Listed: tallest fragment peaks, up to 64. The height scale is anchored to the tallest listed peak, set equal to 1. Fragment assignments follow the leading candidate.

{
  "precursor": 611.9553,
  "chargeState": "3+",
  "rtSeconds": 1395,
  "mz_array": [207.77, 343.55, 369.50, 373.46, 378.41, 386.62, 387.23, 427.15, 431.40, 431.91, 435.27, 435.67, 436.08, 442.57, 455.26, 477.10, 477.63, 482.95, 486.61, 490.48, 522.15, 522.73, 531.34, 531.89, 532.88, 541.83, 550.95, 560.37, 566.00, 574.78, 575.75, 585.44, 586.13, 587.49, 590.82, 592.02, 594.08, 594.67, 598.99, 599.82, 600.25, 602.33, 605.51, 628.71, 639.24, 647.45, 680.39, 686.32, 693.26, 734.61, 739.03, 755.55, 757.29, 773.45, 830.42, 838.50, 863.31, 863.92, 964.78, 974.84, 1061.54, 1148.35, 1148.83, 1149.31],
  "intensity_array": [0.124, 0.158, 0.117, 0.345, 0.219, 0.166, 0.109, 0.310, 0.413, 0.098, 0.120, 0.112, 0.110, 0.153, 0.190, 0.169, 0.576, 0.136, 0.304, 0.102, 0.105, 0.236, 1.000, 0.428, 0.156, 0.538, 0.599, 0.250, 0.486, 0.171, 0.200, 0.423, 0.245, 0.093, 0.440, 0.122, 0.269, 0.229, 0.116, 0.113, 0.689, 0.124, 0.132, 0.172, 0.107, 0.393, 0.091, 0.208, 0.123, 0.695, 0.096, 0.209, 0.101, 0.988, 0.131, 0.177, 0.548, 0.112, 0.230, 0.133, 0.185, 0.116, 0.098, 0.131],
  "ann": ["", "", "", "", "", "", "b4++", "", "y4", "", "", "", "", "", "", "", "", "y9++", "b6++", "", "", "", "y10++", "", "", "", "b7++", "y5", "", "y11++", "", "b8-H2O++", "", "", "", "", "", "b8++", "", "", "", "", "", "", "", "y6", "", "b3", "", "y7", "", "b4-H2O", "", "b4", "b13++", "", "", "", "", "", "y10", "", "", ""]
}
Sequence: [TMTpro]-HEDSPTESSEQGAR (prob. 0.99)
Elemental formula: C67[13C]7H117N21[15N]2O31
Calculated mass: 1832.8461 Da
Error: -1.1 ppm
Intensity explained: 40%
Backbone bonds with an ion: 9 of 13
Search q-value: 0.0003
Protein: Apoptosis-stimulating of p53 protein 1 (Ppp1r13b, Q62415)
Protein positions: 82-95
Precursor neutral mass: 1832.844 Da

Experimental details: Sample organism: Mus musculus. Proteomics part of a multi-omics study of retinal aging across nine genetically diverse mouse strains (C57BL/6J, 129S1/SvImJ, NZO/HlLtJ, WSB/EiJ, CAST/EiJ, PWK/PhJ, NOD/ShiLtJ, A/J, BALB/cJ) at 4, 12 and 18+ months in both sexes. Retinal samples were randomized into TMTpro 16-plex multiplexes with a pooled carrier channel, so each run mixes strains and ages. Protease for the digest: trypsin. The mass spectrometer used was Orbitrap Eclipse, with CID as the fragmentation method. Fragment masses are of low resolution, good to about 0.5 m/z.